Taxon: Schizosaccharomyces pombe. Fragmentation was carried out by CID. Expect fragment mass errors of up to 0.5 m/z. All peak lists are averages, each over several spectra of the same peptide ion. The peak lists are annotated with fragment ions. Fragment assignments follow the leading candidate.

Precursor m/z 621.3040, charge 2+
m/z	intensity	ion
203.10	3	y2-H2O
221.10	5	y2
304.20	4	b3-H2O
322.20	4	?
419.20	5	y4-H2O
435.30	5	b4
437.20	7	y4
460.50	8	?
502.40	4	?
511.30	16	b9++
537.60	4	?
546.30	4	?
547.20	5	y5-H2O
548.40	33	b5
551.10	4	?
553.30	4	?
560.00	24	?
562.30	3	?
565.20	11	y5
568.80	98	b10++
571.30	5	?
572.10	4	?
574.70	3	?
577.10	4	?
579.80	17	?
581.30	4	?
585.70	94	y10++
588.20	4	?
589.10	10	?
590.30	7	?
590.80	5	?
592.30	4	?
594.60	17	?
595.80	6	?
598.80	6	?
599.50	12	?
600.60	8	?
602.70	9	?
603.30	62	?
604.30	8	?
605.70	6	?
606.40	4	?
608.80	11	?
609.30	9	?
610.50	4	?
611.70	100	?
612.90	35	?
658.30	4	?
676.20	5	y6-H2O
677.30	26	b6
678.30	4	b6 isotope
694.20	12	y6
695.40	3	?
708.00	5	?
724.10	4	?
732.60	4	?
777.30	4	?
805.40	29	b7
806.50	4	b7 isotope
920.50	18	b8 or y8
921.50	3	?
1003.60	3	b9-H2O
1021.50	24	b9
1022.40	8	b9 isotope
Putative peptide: ALHLIEQDTDS (near certain, 99%)
Calculated mass: 1240.5935 Da | Protein match: Vacuolar protein 8 (vac8, O43028) | Order not shown by the fragments: L2-L4, D8-T9